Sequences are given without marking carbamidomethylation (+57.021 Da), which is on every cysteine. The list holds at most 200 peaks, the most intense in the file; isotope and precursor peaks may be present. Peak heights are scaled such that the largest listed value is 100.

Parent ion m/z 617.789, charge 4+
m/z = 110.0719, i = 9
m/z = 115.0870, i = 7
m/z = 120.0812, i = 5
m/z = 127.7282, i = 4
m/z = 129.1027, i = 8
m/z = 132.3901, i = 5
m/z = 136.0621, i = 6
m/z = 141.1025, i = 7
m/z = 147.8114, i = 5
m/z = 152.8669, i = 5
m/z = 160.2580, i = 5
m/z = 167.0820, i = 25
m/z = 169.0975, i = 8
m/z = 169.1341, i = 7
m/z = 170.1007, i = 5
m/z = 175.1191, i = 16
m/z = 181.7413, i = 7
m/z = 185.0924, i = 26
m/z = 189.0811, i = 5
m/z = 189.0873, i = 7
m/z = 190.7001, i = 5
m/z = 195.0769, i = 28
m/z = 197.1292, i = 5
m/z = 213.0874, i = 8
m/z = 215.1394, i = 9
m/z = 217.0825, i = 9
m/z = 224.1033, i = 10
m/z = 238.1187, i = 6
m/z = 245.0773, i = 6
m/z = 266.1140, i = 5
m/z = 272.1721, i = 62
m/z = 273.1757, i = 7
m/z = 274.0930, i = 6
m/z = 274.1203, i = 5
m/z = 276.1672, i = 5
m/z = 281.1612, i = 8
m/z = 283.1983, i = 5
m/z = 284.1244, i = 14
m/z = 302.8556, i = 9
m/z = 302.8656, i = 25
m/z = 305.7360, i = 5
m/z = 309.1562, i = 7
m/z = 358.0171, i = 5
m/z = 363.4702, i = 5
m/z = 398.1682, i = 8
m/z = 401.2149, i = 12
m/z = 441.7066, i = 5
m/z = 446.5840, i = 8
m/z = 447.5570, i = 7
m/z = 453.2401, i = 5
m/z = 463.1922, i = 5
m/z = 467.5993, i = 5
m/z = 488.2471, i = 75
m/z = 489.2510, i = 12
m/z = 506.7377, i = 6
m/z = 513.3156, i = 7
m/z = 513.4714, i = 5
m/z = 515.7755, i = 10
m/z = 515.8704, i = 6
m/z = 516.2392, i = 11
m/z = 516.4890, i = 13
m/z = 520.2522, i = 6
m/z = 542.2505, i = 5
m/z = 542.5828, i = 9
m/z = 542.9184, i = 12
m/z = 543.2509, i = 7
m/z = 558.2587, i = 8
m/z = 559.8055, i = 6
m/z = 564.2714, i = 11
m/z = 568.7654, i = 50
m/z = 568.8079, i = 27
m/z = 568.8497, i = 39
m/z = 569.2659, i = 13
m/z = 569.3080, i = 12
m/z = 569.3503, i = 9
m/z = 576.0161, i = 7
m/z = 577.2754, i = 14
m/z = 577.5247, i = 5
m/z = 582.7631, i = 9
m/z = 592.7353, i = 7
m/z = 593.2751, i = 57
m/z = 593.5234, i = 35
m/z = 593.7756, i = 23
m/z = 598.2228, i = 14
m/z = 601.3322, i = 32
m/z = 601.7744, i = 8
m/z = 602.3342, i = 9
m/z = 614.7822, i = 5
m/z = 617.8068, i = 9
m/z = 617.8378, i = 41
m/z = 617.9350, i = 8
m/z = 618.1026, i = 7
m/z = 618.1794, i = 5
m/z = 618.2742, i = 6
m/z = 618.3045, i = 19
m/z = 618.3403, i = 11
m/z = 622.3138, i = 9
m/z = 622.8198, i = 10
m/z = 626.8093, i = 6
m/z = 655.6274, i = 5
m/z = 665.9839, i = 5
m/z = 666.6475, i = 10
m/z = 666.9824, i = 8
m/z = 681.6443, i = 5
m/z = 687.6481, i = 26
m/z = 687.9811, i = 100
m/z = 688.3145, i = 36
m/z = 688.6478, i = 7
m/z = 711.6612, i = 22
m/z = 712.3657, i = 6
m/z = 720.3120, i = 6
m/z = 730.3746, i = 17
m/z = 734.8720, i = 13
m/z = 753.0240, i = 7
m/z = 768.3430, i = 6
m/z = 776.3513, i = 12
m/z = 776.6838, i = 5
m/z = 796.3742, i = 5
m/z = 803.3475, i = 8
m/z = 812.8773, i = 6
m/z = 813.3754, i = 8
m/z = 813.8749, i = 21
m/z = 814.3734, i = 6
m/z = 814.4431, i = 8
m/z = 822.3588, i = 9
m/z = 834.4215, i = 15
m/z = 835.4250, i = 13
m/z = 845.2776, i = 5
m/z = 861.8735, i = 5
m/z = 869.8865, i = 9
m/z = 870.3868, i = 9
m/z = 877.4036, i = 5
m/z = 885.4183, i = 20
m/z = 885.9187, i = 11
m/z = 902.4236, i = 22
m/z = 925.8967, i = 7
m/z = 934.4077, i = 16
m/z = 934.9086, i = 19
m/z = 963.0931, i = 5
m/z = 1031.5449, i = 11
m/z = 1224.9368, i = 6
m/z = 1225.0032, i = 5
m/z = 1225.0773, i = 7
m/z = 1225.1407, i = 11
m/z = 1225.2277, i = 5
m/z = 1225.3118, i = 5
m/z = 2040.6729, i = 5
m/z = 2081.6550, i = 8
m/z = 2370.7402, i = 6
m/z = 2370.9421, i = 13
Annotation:
y4+	488.25
y2+	272.17
y5+	601.33
b2-H2O+	195.08
a2+	185.09
y8+	902.42
b16-H3PO4++	885.42
b16++ M+1	934.91
y6+	730.37
b16++	934.41
y1+	175.12
b3+	284.12
b13-H3PO4++	734.87
y4+ M+1	489.25
y3+	401.21
b16-H3PO4++ M+1	885.92
y10++	564.27
b11-H3PO4++ M+1	622.82
b15++	869.89
H immonium	110.07
b11-H3PO4++	622.31
b15++ M+1	870.39
y5+ M+1	602.33
b7+	822.36
b2+	213.09
PQGD internal	398.17
y2+ M+1	273.18
b16-NH3++	925.90
y6-H2O+	712.37
KPLT[Phospho] internal	520.25
y9-H2O++	506.74
b3-H2O+	266.11
Potential peptides: {"DPALCQHKPLT[Phospho]PQGDELSEPR": 0.99}
PTMs: phosphorylation on T11 | Elemental formula: C101H163N30O38PS | Calculated monoisotopic mass: 2467.1203 Da | Share of listed intensity explained: 29% | Protein's organism: Homo sapiens | Measured neutral mass: 2467.127 Da | Stretches of unproven order: D1-P2, L4-H7, K8-T11, P12-Q13, G14-D15

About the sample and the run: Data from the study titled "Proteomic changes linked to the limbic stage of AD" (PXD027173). Source species: Homo sapiens. The sample: material: brain tissue, entorhinal cortex; clinical group: Alzheimer's disease (Braak stage III-IV); extract: Fe(III)-IMAC phosphopeptide enrichment. Protein digestion was performed with trypsin. Fragmentation: HCD; instrument: Q Exactive HF.